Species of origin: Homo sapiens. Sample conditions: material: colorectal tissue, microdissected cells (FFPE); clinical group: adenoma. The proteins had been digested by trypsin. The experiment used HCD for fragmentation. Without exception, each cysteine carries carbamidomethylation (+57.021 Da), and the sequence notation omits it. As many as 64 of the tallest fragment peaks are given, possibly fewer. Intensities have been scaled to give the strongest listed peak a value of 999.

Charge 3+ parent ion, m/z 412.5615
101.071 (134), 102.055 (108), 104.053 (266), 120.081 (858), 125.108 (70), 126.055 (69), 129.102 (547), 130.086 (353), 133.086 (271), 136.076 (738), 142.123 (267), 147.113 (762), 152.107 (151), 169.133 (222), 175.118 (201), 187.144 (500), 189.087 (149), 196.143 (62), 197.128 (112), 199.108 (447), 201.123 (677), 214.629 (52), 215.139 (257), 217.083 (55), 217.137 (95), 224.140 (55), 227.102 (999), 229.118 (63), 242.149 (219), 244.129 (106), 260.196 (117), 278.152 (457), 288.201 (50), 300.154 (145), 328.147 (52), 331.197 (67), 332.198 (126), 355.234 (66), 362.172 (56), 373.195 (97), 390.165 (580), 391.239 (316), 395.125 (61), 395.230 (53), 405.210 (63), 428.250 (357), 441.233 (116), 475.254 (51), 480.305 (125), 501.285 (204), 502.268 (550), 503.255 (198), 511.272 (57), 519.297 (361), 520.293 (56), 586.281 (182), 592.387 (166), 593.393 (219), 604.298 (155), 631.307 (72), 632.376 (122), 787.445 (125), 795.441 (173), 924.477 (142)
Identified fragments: {"101.071": "Imm-Q", "102.055": "Imm-E", "104.053": "Imm-M", "129.102": "y1-H2O", "130.086": "y1-NH3", "136.076": "Imm-Y", "147.113": "y1", "187.144": "a2", "197.128": "b2-H2O", "215.139": "b2", "278.152": "y2", "328.147": "int. TPE", "355.234": "int. LQL", "390.165": "int. PEY", "391.239": "y3", "405.210": "int. YLQ", "441.233": "b4", "501.285": "y4-H2O", "502.268": "y4-NH3", "511.272": "y8^2+", "519.297": "y4", "586.281": "b5-H2O", "604.298": "b5", "631.307": "int. PEYLQ", "632.376": "y5", "795.441": "y6", "924.477": "y7"}
Candidate: LTPEYLQLMK, high, 99%
Chemical formula: C57H94N12O16S; Error: -0.4 ppm; Bond coverage: 8 of 9; Stretches of unproven order: L1-T2